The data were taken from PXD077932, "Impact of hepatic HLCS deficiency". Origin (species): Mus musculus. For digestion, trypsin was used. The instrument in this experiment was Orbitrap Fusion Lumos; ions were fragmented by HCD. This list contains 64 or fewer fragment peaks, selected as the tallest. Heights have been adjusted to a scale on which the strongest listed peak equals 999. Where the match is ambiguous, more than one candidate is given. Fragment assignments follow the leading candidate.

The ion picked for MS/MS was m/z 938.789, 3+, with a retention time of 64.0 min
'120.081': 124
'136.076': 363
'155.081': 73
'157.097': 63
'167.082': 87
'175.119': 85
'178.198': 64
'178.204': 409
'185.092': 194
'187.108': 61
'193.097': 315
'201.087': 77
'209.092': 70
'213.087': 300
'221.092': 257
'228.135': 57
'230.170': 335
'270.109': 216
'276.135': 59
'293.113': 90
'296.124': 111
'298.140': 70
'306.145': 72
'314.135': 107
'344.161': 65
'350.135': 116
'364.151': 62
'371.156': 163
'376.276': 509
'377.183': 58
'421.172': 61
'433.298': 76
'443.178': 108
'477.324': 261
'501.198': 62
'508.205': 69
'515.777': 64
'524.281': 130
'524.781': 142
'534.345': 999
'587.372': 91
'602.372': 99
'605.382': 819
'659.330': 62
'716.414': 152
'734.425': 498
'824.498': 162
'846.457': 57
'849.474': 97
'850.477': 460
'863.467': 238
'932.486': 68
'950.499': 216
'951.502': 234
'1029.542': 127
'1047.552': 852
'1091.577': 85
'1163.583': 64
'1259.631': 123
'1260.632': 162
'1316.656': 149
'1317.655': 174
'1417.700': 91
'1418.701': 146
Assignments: 376.28 y1, 477.32 y2, 534.35 y3, 605.38 y4, 734.43 y5, 863.47 y6, 950.50 y7, 1047.55 y8, 524.28 y8^2, 1259.63 y10, 1316.66 y11, 1417.70 y12, 221.09 b2, 350.14 b3, 421.17 b4, 508.21 b5, 587.37 y4-18, 716.41 y5-18, 932.49 y7-18, 1029.54 y8-18, 193.10 a2, 155.08 int GP, 157.10 int PS-28, 167.08 int PS-18, 185.09 int PS, 187.11 int SV, 201.09 int EA, 213.09 int PD, 228.14 int GAV, 270.11 int GPD, 276.14 int FGA, 293.11 int YE, 296.12 int PSE-18, 306.15 int TFG, 314.14 int PSE, 364.15 int YEA, 371.16 int TGPD, 377.18 int TFGA, 443.18 int PSEE, 120.08 imm(F), 136.08 imm(Y), 230.17 whole tag, 524.78 y8^2 M+1, 951.50 y7 M+1, 1260.63 y10 M+1, 1317.66 y11 M+1, 1418.70 y12 M+1
Top hit: GYEASVDSLTFGAVTGPDPSEEAGTK[+229.1629] (high)
PTMs: a TMT 6/10/11-plex tag on K26
Bond coverage: 15 of 25
Protein's organism: Mus musculus
Observed mass: 2813.345 Da